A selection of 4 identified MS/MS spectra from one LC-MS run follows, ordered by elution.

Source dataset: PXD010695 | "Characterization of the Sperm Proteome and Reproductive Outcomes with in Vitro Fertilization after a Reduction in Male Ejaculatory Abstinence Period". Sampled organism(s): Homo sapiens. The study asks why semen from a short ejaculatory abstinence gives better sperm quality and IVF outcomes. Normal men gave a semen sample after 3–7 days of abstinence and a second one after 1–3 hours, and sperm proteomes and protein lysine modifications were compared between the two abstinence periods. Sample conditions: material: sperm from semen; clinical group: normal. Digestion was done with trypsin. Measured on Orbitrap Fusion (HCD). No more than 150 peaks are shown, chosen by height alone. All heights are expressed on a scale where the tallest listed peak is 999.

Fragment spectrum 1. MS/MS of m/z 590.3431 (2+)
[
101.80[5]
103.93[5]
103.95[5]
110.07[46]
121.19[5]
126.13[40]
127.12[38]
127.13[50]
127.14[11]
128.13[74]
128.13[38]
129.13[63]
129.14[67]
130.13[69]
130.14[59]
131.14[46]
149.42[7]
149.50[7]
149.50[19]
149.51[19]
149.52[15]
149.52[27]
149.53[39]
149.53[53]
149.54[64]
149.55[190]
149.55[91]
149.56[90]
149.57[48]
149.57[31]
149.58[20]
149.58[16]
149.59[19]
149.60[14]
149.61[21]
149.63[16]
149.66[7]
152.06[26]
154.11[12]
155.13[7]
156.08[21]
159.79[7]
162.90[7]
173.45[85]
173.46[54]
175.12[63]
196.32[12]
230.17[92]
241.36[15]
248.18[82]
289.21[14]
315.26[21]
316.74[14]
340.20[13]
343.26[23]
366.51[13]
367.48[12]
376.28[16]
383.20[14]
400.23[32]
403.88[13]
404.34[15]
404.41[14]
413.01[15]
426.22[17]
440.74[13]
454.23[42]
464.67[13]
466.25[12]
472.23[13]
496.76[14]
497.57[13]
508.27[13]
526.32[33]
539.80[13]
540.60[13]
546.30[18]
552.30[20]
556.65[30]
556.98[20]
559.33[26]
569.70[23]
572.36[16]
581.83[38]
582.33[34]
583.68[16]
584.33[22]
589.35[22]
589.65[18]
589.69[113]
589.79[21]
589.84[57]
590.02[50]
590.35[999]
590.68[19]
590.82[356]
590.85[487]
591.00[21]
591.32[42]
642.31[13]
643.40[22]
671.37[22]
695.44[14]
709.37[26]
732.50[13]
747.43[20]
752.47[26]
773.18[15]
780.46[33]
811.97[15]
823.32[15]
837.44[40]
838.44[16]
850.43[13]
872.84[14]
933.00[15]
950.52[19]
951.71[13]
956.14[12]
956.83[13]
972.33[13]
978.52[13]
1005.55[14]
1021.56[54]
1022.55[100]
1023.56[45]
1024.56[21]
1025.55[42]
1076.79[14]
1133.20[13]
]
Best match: [TMT6plex]-IQTAHPAGR (90%)
PTMs: a TMT 6/10/11-plex tag on the N-terminus | Elemental formula: C48[13C]4H87N16[15N]O14 | Species: Homo sapiens | Neutral mass: 1178.672 Da
Fragment annotation: 110.07 imm. H, 126.13 tag reporter, 127.12 tag reporter, 127.13 tag reporter, 127.14 tag reporter, 128.13 tag reporter, 128.13 tag reporter, 129.13 tag reporter, 129.14 tag reporter, 130.13 tag reporter, 130.14 tag reporter, 131.14 tag reporter, 175.12 y1, 230.17 tag ion, 315.26 a1, 343.26 b1, 383.20 y4-17, 400.23 y4, 572.36 b3, 581.83 prec-17(2+), 582.33 prec-17(2+)+i, 590.35 prec(2+), 590.85 prec(2+)+i, 643.40 b4, 709.37 y7, 752.47 a5, 780.46 b5, 837.44 y8, 838.44 y8+i

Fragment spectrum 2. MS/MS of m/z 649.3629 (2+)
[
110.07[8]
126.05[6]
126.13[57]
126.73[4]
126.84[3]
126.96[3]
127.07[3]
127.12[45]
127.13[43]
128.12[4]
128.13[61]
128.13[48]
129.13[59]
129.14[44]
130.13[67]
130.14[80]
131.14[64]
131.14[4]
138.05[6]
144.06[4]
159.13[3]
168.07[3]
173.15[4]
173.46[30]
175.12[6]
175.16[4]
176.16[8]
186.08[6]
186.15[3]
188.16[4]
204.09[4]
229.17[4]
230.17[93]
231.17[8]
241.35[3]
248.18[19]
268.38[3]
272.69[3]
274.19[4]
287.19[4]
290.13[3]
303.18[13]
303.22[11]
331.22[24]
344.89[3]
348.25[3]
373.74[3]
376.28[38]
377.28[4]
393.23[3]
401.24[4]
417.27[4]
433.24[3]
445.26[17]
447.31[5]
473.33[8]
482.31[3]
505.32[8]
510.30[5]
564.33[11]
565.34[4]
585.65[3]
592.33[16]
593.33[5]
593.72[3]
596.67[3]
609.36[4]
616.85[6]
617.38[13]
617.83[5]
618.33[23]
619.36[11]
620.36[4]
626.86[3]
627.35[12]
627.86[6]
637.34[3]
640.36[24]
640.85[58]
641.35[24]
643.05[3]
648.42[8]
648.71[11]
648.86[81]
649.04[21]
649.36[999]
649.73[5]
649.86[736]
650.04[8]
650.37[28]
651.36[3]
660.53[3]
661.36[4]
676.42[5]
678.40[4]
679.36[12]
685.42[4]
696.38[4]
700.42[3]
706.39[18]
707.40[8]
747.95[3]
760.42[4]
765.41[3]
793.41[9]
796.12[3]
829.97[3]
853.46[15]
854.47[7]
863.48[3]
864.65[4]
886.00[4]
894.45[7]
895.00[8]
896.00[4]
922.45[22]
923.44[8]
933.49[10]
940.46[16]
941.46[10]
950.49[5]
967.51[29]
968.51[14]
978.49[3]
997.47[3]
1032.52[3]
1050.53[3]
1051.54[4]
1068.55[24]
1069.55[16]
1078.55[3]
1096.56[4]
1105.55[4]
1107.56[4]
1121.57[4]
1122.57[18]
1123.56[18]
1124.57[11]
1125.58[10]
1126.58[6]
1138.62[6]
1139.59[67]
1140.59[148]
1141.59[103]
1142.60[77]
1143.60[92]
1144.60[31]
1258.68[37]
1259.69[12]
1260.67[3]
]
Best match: [TMT6plex]-TNFSNEK[TMT6plex] (99%)
PTMs: a TMT 6/10/11-plex tag on the N-terminus and a TMT 6/10/11-plex tag on K7 | Elemental formula: C51[13C]8H94N12[15N]2O18 | Species: Homo sapiens | Neutral mass: 1296.711 Da
Fragment annotation: 126.13 tag reporter, 127.12 tag reporter, 127.13 tag reporter, 128.12 tag reporter, 128.13 tag reporter, 128.13 tag reporter, 129.13 tag reporter, 129.14 tag reporter, 130.13 tag reporter, 130.14 tag reporter, 131.14 tag reporter, 131.14 tag reporter, 230.17 tag ion, 231.17 tag ion+i, 303.22 a1, 331.22 b1, 376.28 y1, 377.28 y1+i, 417.27 a2, 445.26 b2, 505.32 y2, 564.33 a3, 565.34 a3+i, 592.33 b3, 593.33 b3+i, 619.36 y3, 620.36 y3+i, 640.36 prec-18(2+), 640.85 prec-17(2+), 641.35 prec-17(2+)+i, 649.36 prec(2+), 649.86 prec(2+)+i, 650.37 prec(2+)+2i, 651.36 a4, 679.36 b4, 706.39 y4, 707.40 y4+i, 765.41 a5, 793.41 b5, 853.46 y5, 854.47 y5+i, 894.45 a6, 922.45 b6, 923.44 b6+i, 967.51 y6, 968.51 y6+i

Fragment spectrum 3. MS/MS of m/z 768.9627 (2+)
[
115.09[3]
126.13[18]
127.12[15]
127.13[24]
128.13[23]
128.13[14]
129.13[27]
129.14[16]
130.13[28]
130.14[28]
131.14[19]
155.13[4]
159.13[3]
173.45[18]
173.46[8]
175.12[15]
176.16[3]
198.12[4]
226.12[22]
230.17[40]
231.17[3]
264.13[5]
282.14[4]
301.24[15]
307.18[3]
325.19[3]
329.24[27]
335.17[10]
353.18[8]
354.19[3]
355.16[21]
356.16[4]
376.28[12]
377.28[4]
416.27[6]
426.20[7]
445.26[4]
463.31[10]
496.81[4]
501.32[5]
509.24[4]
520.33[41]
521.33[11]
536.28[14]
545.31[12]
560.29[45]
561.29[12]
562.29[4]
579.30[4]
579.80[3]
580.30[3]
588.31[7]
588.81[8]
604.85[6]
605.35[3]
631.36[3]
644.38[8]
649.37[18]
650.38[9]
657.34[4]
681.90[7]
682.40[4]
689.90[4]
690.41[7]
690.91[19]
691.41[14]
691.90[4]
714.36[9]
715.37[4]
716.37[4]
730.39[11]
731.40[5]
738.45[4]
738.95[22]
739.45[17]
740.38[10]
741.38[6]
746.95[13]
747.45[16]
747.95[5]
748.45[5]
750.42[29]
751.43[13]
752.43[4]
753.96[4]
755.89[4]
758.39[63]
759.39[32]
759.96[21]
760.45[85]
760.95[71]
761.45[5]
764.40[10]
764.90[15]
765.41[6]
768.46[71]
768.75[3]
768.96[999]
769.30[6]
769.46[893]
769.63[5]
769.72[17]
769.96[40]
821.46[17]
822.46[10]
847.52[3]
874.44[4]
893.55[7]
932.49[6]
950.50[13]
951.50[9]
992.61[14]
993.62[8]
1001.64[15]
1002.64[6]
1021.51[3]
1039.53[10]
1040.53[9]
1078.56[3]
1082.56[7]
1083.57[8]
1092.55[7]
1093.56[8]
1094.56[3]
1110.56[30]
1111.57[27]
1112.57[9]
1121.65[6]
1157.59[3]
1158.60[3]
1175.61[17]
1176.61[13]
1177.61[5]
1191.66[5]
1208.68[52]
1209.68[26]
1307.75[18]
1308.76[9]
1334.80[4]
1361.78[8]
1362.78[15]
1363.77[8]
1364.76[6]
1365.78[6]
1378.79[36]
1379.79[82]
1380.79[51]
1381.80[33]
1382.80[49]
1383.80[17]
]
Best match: [TMT6plex]-VSEVK[TMT6plex]PTYR (99%)
PTMs: a TMT 6/10/11-plex tag on the N-terminus and a TMT 6/10/11-plex tag on K5 | Elemental formula: C64[13C]8H119N15[15N]2O19 | Species: Homo sapiens | Neutral mass: 1535.911 Da
Fragment annotation: 126.13 tag reporter, 127.12 tag reporter, 127.13 tag reporter, 128.13 tag reporter, 128.13 tag reporter, 129.13 tag reporter, 129.14 tag reporter, 130.13 tag reporter, 130.14 tag reporter, 131.14 tag reporter, 175.12 y1, 230.17 tag ion, 231.17 tag ion+i, 301.24 a1, 329.24 b1, 416.27 b2, 496.81 y6(2+), 501.32 b5(2+), 536.28 y4, 545.31 b3, 604.85 y8(2+), 605.35 y8(2+)+i, 644.38 b4, 681.90 b8(2+), 682.40 b8(2+)+i, 759.96 prec-18(2+), 760.45 prec-17(2+), 760.95 prec-17(2+)+i, 761.45 prec-17(2+)+2i, 768.96 prec(2+), 769.46 prec(2+)+i, 769.96 prec(2+)+2i, 893.55 y5, 992.61 y6, 993.62 y6+i, 1001.64 b5, 1002.64 b5+i, 1121.65 y7, 1191.66 y8-17, 1208.68 y8, 1209.68 y8+i

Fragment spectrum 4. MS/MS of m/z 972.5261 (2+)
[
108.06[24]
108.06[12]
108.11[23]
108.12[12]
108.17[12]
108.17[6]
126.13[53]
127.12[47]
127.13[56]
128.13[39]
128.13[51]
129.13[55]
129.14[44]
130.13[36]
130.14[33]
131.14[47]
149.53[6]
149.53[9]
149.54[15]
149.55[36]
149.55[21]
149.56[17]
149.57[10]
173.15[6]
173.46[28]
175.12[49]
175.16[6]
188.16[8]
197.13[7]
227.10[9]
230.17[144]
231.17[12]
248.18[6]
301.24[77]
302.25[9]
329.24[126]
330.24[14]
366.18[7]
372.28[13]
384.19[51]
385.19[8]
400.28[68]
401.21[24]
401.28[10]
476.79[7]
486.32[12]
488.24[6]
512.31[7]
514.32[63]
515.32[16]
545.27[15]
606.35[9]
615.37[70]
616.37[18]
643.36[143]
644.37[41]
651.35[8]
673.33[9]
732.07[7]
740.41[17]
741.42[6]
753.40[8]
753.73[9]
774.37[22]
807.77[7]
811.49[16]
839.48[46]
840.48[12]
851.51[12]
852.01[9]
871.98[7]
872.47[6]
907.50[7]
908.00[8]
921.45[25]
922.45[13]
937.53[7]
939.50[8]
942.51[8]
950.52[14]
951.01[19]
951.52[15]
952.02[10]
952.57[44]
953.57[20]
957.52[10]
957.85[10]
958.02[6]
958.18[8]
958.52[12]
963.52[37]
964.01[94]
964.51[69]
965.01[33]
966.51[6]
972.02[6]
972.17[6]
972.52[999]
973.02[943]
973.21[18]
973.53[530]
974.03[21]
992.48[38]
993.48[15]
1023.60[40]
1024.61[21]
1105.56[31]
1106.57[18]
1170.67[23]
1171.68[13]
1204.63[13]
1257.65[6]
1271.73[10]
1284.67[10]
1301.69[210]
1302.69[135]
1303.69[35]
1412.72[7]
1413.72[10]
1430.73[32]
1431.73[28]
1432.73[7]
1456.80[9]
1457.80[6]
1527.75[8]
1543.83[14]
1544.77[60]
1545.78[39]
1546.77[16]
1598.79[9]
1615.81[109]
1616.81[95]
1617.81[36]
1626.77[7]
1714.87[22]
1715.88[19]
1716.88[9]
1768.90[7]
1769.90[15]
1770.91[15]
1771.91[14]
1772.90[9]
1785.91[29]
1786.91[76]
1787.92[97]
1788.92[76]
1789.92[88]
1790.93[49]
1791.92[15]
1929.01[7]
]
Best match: [TMT6plex]-VANEPVLAFTQGSPER (99%)
PTMs: a TMT 6/10/11-plex tag on the N-terminus | Elemental formula: C83[13C]4H139N22[15N]O27 | Species: Homo sapiens | Neutral mass: 1943.038 Da
Fragment annotation: 126.13 tag reporter, 127.12 tag reporter, 127.13 tag reporter, 128.13 tag reporter, 128.13 tag reporter, 129.13 tag reporter, 129.14 tag reporter, 130.13 tag reporter, 130.14 tag reporter, 131.14 tag reporter, 175.12 y1, 197.13 int(PV), 227.10 int(EP), 230.17 tag ion, 231.17 tag ion+i, 301.24 a1, 302.25 a1+i, 329.24 b1, 330.24 b1+i, 372.28 a2, 384.19 y3-17, 385.19 y3-17+i, 400.28 b2, 401.21 y3, 401.28 b2+i, 486.32 a3, 488.24 y4, 514.32 b3, 515.32 b3+i, 545.27 y5, 615.37 a4, 616.37 a4+i, 643.36 b4, 644.37 b4+i, 673.33 y6, 740.41 b5, 741.42 b5+i, 774.37 y7, 811.49 a6, 839.48 b6, 840.48 b6+i, 921.45 y8, 922.45 y8+i, 952.57 b7, 953.57 b7+i, 963.52 prec-18(2+), 964.01 prec-17(2+), 964.51 prec-17(2+)+i, 965.01 prec-17(2+)+2i, 972.52 prec(2+), 973.02 prec(2+)+i, 973.53 prec(2+)+2i, 974.03 prec(2+)+3i, 992.48 y9, 993.48 y9+i, 1023.60 b8, 1024.61 b8+i, 1105.56 y10, 1106.57 y10+i, 1170.67 b9, 1171.68 b9+i, 1204.63 y11, 1271.73 b10, 1284.67 y12-17, 1301.69 y12, 1302.69 y12+i, 1303.69 y12+2i, 1412.72 y13-18, 1413.72 y13-18+i, 1430.73 y13, 1431.73 y13+i, 1432.73 y13+2i, 1456.80 b12, 1457.80 b12+i, 1527.75 y14-17, 1543.83 b13, 1544.77 y14, 1545.78 y14+i, 1598.79 y15-17, 1615.81 y15, 1616.81 y15+i, 1617.81 y15+2i